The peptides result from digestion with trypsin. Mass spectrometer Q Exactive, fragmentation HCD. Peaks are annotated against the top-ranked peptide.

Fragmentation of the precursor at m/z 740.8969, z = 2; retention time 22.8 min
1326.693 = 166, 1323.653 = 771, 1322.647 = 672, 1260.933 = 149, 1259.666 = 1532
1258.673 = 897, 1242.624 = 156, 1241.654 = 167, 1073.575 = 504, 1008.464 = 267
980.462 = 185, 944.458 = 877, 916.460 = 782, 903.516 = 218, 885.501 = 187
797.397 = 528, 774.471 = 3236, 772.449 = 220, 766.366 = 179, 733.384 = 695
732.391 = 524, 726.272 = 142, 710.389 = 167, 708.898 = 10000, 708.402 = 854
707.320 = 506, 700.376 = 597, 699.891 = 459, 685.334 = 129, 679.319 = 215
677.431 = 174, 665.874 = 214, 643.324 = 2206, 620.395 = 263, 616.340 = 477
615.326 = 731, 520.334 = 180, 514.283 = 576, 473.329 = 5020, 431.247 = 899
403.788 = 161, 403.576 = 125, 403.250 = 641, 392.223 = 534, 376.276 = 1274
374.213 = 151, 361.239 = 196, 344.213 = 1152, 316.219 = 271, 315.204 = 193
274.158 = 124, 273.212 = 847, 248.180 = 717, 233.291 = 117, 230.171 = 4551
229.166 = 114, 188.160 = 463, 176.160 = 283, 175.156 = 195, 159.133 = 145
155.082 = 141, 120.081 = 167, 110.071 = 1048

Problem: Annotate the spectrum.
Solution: y1 +K[TMT6plex] (376.276), y2 +P (473.329), y3 +F (620.395), y5 +PG (774.471), y6 +E (903.516), b1 +[TMT6plex]-N (344.213), b2 +S (431.247), b4 +M[Oxidation]E (707.320), b7 +PGF (1008.464), y6-H2O (885.501), b3-CH4SO (514.283), b4-CH4SO (643.324), b6-CH4SO (797.397), a1 (316.219), a2 (403.250), precursor-CH4SO²⁺ (708.898), precursor-NH3²⁺ (732.391), immonium F (120.081), whole tag (230.171)

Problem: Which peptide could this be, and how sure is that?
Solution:
1. [TMT6plex]-NSM[Oxidation]EPGFPK[TMT6plex] [very strong]

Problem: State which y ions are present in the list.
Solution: y1, y2, y3, y5 and y6.